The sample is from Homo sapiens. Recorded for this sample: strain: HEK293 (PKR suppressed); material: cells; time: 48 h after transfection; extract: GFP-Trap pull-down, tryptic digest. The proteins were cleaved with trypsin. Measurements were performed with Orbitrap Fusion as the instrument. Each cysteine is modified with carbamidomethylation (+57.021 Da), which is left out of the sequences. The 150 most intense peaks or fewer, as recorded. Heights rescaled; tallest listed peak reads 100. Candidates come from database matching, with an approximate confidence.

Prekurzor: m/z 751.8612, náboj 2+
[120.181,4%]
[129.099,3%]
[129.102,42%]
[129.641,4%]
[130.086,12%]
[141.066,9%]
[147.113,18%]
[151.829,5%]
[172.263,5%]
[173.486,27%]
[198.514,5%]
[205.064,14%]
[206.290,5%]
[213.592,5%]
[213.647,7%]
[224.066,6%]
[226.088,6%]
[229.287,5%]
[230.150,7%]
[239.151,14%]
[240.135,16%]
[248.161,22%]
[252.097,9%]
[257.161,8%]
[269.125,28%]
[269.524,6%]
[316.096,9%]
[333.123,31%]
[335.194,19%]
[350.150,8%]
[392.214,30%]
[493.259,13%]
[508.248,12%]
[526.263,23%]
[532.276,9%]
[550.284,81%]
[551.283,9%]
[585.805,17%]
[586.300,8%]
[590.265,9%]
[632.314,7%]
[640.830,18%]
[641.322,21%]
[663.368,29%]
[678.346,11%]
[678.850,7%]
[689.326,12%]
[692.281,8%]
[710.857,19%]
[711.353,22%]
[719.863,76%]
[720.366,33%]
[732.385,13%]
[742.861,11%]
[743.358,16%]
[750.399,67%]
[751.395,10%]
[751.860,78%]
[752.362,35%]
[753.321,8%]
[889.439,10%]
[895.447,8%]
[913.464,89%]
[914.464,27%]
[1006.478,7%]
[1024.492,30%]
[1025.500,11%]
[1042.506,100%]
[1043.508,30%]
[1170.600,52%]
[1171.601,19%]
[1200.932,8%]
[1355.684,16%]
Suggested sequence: M[Oxidation]GQKEYSIGTGSTK [near certain, 99%]
Theoretical neutral mass: 1501.7083 Da
Precursor mass error: -0.3 ppm
Intensity explained: 79%
Cleavages seen: 12 of 13
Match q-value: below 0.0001
Source protein: Interferon-induced, double-stranded RNA-activated protein kinase (EIF2AK2, P19525)
Protein's organism: Homo sapiens
Residues the ladder does not order: Y6-S7
Ions assigned:
147.11	y1
248.16	y2
335.19	y3
392.21	y4
493.26	y5
550.28	y6
663.37	y7
913.46	y9
1042.51	y10
1170.60	y11
585.81	y11++
1355.68	y13
678.35	y13++
205.06	b2
333.12	b3
590.27	b5
129.10	y1-H2O
130.09	y1-NH3
230.15	y2-H2O
532.28	y6-H2O
732.39	y8-H2O
895.45	y9-H2O
1024.49	y10-H2O
640.83	y12-H2O++
641.32	y12-NH3++
141.07	b2-CH4SO
269.13	b3-CH4SO
316.10	b3-NH3
526.26	b5-CH4SO
689.33	b6-CH4SO
889.44	b8-CH4SO
719.86	prec-CH4SO++
742.86	prec-H2O++
751.86	prec++
257.16	int QK
551.28	y6 isotope
678.85	y13++ isotope
720.37	prec-CH4SO++ isotope
743.36	prec-H2O++ isotope
752.36	prec++ isotope
914.46	y9 isotope
1025.50	y10-H2O isotope
1043.51	y10 isotope
1171.60	y11 isotope